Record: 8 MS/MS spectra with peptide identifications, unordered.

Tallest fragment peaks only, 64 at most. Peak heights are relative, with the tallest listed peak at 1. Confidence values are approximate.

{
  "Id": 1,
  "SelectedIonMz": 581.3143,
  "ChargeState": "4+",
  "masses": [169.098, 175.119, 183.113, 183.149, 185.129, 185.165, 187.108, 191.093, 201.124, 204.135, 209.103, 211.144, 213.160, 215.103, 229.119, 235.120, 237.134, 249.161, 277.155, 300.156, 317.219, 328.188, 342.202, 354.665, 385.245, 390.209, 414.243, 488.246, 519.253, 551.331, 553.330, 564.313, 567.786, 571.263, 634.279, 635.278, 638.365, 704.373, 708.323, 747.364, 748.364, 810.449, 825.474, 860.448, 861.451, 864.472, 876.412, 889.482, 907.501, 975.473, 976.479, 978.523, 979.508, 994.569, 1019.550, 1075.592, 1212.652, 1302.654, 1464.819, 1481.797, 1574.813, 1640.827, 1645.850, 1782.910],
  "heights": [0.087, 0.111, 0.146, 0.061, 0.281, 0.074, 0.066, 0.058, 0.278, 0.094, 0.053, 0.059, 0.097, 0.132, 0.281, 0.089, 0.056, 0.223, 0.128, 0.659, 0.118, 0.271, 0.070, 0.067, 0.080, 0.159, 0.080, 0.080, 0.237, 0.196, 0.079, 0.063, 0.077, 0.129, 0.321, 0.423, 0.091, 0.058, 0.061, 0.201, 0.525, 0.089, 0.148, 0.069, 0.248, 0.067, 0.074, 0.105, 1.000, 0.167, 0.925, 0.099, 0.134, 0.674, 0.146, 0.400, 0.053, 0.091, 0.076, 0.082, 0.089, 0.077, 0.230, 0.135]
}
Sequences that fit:
* LDVLVHAAGSFHPAPTASPHIGK (99%)
Modified residues: none
Mass error: +0.0 ppm
Matched intensity: 29%
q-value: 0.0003
Precursor neutral mass: 2321.228 Da
Labelled peaks: y(2)-NH3+ at 187.11, a(2)+ at 201.12, y(2)+ at 204.14, b(2)+ at 229.12, y(3)+ at 317.22, b(3)+ at 328.19, y(5)+ at 551.33, y(6)+ at 638.37, y(8)+ at 810.45, y(9)+ at 907.50, y(11)+ at 1075.59, y(12)+ at 1212.65, y(16)+ at 1574.81, y(17)+ at 1645.85, y(18)+ at 1782.91

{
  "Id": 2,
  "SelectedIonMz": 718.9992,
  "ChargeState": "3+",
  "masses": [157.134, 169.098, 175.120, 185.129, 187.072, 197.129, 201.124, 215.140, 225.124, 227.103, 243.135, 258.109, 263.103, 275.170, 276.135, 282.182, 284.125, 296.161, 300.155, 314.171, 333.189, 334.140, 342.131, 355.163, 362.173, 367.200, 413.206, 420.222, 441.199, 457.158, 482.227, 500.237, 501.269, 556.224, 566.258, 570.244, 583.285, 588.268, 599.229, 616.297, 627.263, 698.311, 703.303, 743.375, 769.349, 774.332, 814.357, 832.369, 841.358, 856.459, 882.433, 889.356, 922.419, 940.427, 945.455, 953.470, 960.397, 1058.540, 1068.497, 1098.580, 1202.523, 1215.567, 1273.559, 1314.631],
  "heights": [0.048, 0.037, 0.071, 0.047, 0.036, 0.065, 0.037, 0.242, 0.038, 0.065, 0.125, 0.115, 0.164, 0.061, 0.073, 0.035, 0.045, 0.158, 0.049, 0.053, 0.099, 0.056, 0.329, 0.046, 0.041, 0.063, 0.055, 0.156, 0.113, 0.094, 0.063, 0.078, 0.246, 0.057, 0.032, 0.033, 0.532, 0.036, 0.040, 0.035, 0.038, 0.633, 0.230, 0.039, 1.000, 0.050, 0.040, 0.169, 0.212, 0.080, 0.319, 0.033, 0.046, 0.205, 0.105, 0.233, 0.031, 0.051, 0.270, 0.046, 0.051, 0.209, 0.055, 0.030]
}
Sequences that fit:
* EIAADPEDVFDALADYSGTR (99%)
Modified residues: none
Mass error: +0.2 ppm
Matched intensity: 79%
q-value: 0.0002
Precursor neutral mass: 2153.976 Da
Labelled peaks: internal IA-CO at 157.13, y(1)+ at 175.12, internal IA at 185.13, internal AD at 187.07, a(2)+ at 215.14, b(2)-H2O+ at 225.12, internal PE at 227.10, b(2)+ at 243.14, internal AAD at 258.11, internal FD at 263.10, internal ADP at 284.13, b(3)-H2O+ at 296.16, internal DAL at 300.16, b(3)+ at 314.17, y(3)+ at 333.19, internal FDA at 334.14, internal DPE at 342.13, internal AADP at 355.16, internal DVF at 362.17, b(4)-H2O+ at 367.20, y(4)+ at 420.22, internal PEDV at 441.20, internal DPED at 457.16, b(5)-H2O+ at 482.23, b(5)+ at 500.24, y(5)-NH3+ at 566.26, y(5)+ at 583.29, internal PEDVF at 588.27, y(6)+ at 698.31, y(7)+ at 769.35, b(8)+ at 841.36, y(8)+ at 882.43, b(9)-H2O+ at 922.42, b(9)+ at 940.43, y(9)+ at 953.47, y(10)+ at 1068.50, b(11)+ at 1202.52, y(11)+ at 1215.57, b(12)+ at 1273.56, y(12)+ at 1314.63

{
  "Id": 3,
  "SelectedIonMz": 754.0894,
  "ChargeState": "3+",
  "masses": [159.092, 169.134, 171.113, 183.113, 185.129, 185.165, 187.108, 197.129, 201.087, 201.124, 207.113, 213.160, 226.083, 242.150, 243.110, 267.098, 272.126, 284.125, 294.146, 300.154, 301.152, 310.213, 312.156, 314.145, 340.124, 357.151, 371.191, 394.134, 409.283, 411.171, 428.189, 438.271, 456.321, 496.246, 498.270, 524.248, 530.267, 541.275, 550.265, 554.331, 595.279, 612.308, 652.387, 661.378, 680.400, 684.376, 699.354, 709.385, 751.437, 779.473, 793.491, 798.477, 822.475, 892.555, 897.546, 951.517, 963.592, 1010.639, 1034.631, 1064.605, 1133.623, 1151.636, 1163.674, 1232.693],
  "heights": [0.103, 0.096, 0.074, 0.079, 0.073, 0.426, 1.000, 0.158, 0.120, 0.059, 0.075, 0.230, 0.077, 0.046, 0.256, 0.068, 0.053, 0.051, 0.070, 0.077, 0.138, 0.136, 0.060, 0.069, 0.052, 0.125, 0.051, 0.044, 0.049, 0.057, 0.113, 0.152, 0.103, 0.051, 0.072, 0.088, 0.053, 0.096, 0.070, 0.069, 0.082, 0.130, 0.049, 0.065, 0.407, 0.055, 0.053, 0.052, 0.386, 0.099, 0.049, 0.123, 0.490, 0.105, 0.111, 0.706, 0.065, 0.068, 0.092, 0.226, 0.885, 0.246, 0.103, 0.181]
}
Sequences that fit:
* IVPVLQEIAAELSVALANQNPA (90%)
Modified residues: none
Mass error: -0.5 ppm
Matched intensity: 35%
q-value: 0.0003
Precursor neutral mass: 2259.246 Da
Labelled peaks: a(2)+ at 185.17, y(2)+ at 187.11, b(2)+ at 213.16, internal AAE at 272.13, y(3)-NH3+ at 284.13, y(3)+ at 301.15, b(3)+ at 310.21, internal ANQ at 314.15, internal NQN at 357.15, b(4)+ at 409.28, internal ANQN at 428.19, internal PVLQ at 438.27, internal PVLQEI at 680.40, b(7)+ at 779.47, b(8)+ at 892.56, b(9)+ at 963.59, b(10)+ at 1034.63, b(11)+ at 1163.67

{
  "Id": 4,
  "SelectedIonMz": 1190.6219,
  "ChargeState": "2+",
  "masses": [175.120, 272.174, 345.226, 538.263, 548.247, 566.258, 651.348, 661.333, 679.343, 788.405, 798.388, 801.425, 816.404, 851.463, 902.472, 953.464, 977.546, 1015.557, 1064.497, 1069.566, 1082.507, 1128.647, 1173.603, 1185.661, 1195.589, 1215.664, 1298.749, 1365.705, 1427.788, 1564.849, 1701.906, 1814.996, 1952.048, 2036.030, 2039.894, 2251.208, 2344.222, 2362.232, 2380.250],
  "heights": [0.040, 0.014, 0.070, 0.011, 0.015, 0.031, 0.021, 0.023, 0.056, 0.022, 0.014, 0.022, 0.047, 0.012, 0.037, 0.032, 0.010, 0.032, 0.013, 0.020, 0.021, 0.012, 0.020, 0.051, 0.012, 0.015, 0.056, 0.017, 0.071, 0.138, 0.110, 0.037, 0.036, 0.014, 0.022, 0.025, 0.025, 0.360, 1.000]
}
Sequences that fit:
* ELGEHLHHELGLLTGGGAVDAVR (99%)
Modified residues: none
Mass error: -0.1 ppm
Matched intensity: 82%
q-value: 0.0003
Precursor neutral mass: 2379.229 Da
Labelled peaks: y(1)+ at 175.12, y(3)+ at 345.23, a(5)+ at 538.26, b(5)-H2O+ at 548.25, b(5)+ at 566.26, a(6)+ at 651.35, b(6)-H2O+ at 661.33, b(6)+ at 679.34, a(7)+ at 788.41, b(7)-H2O+ at 798.39, y(9)+ at 801.43, b(7)+ at 816.40, y(17)++ at 851.46, y(10)+ at 902.47, b(8)+ at 953.46, y(11)+ at 1015.56, b(9)-H2O+ at 1064.50, y(21)++ at 1069.57, b(9)+ at 1082.51, y(12)+ at 1128.65, y(13)+ at 1185.66, b(10)+ at 1195.59, y(14)+ at 1298.75, b(12)+ at 1365.71, y(15)+ at 1427.79, y(16)+ at 1564.85, y(17)+ at 1701.91, y(18)+ at 1815.00, y(19)+ at 1952.05, b(20)+ at 2036.03, y(22)+ at 2251.21, precursor+ at 2380.25

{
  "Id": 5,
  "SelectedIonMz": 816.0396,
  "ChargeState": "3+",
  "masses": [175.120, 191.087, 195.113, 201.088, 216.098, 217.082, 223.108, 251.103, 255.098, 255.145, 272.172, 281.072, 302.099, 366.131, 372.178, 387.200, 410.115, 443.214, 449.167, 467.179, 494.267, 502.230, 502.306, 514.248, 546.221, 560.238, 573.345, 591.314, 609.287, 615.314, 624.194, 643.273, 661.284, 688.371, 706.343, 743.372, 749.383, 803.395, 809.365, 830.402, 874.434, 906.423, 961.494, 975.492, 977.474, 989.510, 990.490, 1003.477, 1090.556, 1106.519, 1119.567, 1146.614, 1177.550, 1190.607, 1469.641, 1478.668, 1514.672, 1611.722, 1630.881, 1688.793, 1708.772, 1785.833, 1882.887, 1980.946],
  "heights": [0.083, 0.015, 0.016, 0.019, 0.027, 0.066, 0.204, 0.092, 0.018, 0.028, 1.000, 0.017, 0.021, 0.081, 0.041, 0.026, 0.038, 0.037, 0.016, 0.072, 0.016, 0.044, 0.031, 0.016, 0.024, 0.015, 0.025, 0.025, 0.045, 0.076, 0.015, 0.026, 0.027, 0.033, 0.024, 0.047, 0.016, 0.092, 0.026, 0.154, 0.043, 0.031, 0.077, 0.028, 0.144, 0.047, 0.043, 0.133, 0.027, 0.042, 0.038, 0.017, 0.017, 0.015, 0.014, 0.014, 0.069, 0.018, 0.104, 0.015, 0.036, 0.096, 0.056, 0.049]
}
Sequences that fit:
* SYDTPPPPLADDAEFSQIDDPR (99%)
Modified residues: none
Mass error: -0.1 ppm
Matched intensity: 69%
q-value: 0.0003
Precursor neutral mass: 2445.097 Da
Labelled peaks: y(1)+ at 175.12, internal PP at 195.11, internal AE at 201.09, internal SQ at 216.10, internal DT at 217.08, a(2)+ at 223.11, b(2)+ at 251.10, y(2)-NH3+ at 255.15, y(2)+ at 272.17, internal ADD at 302.10, b(3)+ at 366.13, y(3)+ at 387.20, b(4)-H2O+ at 449.17, b(4)+ at 467.18, y(4)+ at 502.23, internal PPPPL at 502.31, b(5)-H2O+ at 546.22, internal PPPPLA at 573.35, internal PPPLAD at 591.31, internal PPLADD at 609.29, y(5)+ at 615.31, b(6)-H2O+ at 643.27, b(6)+ at 661.28, y(6)+ at 743.37, y(7)+ at 830.40, y(8)+ at 977.47, y(9)+ at 1106.52, y(10)+ at 1177.55, b(14)+ at 1469.64, y(15)+ at 1688.79, y(16)+ at 1785.83, y(17)+ at 1882.89

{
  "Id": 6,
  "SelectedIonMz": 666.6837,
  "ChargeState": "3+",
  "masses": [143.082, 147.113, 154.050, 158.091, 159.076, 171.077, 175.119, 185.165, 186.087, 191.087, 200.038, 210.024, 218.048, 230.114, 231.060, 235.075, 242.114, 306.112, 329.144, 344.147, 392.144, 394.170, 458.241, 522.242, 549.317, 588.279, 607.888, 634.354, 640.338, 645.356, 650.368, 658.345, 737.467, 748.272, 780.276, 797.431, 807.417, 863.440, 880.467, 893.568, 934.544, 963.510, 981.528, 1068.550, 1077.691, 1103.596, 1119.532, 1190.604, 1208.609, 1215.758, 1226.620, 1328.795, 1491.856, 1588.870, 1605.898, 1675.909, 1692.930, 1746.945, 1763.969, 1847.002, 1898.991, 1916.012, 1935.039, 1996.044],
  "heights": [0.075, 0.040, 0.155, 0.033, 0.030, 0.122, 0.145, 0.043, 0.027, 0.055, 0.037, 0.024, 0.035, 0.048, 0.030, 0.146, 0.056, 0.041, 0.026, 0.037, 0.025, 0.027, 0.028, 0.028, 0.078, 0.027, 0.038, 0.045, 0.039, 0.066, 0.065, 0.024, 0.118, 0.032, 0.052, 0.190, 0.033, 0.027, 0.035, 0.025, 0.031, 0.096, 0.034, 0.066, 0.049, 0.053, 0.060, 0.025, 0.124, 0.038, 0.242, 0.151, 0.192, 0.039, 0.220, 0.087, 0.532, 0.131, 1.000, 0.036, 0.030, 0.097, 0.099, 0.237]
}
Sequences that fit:
* SM[Oxidation]ASNYNHALRPPVVAVR (99%)
Modified residues: oxidation on M2
Mass error: +1.4 ppm
Matched intensity: 54%
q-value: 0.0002
Precursor neutral mass: 1997.029 Da
Labelled peaks: y(1)-NH3+ at 158.09, internal AS at 159.08, b(2)-CH4SO+ at 171.08, y(1)+ at 175.12, b(2)+ at 235.08, b(3)-CH4SO+ at 242.11, b(3)+ at 306.11, b(4)-CH4SO+ at 329.14, y(7)+ at 737.47, y(8)+ at 893.57, y(10)+ at 1077.69, y(12)+ at 1328.80, y(13)+ at 1491.86, y(14)-NH3+ at 1588.87, y(14)+ at 1605.90, y(15)-NH3+ at 1675.91, y(15)+ at 1692.93, y(16)-NH3+ at 1746.95, y(16)+ at 1763.97, y(17)-CH4SO+ at 1847.00

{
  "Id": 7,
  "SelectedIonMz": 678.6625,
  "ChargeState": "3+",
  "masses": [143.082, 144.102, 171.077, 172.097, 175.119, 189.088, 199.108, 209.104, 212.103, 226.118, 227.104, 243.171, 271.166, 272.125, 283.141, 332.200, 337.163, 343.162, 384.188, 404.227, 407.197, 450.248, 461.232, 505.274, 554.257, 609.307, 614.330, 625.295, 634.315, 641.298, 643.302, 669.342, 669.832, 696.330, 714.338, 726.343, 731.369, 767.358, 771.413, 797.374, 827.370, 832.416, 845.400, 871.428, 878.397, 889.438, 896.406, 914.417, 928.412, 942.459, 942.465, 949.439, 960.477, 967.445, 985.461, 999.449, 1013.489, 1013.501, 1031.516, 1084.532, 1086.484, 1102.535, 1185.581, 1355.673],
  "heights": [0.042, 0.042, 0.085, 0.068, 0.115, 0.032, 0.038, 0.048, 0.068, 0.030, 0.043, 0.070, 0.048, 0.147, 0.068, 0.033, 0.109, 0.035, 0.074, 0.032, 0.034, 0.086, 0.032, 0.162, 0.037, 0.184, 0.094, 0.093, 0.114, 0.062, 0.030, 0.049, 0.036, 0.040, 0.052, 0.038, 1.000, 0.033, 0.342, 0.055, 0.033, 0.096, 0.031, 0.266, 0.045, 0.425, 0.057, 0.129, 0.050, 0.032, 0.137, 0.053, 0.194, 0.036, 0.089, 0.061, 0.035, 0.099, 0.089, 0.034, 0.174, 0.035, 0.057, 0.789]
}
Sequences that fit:
* STTPNATSATAAAGTPETGTAR (99%)
Modified residues: none
Mass error: -0.2 ppm
Matched intensity: 54%
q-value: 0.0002
Precursor neutral mass: 2032.966 Da
Labelled peaks: internal AA at 143.08, b(2)-H2O+ at 171.08, y(1)+ at 175.12, b(2)+ at 189.09, internal TP at 199.11, internal PN at 212.10, internal PE at 227.10, b(3)-H2O+ at 272.13, internal PNA at 283.14, internal TPNA at 384.19, y(4)+ at 404.23, y(5)+ at 505.27, b(6)-H2O+ at 554.26, y(6)+ at 634.32, y(7)-NH3+ at 714.34, y(7)+ at 731.37, y(8)+ at 832.42, y(9)-H2O+ at 871.43, y(9)+ at 889.44, b(10)-H2O+ at 914.42, y(10)-H2O+ at 942.47, y(10)+ at 960.48, b(11)-H2O+ at 985.46, y(11)-H2O+ at 1013.50, y(11)+ at 1031.52, y(12)-H2O+ at 1084.53, y(13)-H2O+ at 1185.58

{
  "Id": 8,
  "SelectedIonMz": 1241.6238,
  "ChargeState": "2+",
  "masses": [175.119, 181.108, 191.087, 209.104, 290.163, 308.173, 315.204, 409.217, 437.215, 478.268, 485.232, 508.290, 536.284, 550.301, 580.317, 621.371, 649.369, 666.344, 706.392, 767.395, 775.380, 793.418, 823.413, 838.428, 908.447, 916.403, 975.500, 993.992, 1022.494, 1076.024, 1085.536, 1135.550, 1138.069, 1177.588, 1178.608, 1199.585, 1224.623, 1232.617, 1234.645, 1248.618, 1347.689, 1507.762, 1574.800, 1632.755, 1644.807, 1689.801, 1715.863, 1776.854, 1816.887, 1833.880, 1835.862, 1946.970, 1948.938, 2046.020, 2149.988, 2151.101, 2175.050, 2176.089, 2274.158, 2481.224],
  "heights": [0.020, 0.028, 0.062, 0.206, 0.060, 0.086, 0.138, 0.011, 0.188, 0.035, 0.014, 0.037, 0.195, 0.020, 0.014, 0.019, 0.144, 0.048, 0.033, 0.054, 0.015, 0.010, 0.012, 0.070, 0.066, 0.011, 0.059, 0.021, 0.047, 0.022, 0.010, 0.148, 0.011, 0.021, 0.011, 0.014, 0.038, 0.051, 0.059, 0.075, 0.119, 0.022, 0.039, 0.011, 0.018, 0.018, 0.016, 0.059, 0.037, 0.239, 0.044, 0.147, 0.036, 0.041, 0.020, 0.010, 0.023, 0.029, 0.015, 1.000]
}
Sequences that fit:
* HAVEVLGSDNIVLC[Carbamidomethyl]HATSTYPAK (99%)
Modified residues: carbamidomethylation on C14
Mass error: +0.3 ppm
Matched intensity: 62%
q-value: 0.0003
Precursor neutral mass: 2481.233 Da
Labelled peaks: a(2)+ at 181.11, b(2)+ at 209.10, b(3)-H2O+ at 290.16, b(3)+ at 308.17, y(3)+ at 315.20, a(4)+ at 409.22, b(4)+ at 437.22, y(4)+ at 478.27, a(5)+ at 508.29, b(5)+ at 536.28, a(6)+ at 621.37, b(6)+ at 649.37, y(6)+ at 666.34, b(7)+ at 706.39, y(7)+ at 767.40, b(8)+ at 793.42, y(8)+ at 838.43, b(9)+ at 908.45, y(9)+ at 975.50, b(19)-H2O++ at 993.99, b(10)+ at 1022.49, b(20)-NH3++ at 1076.02, precursor-H2O++ at 1232.62, b(12)+ at 1234.65, y(11)+ at 1248.62, y(12)+ at 1347.69, b(14)+ at 1507.76, y(14)+ at 1574.80, b(15)+ at 1644.81, b(16)+ at 1715.86, y(16)+ at 1776.85, b(17)+ at 1816.89, y(17)+ at 1833.88, y(18)+ at 1946.97, y(19)+ at 2046.02, y(20)+ at 2175.05, y(21)+ at 2274.16

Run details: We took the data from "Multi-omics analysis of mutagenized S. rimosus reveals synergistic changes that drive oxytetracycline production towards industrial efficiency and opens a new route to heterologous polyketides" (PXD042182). Sample organism: Streptomyces rimosus subsp. rimosus. For digestion, trypsin was used. Instrument used: Q Exactive HF. Fragments with a clear isotope pattern were recalculated as singly charged ions.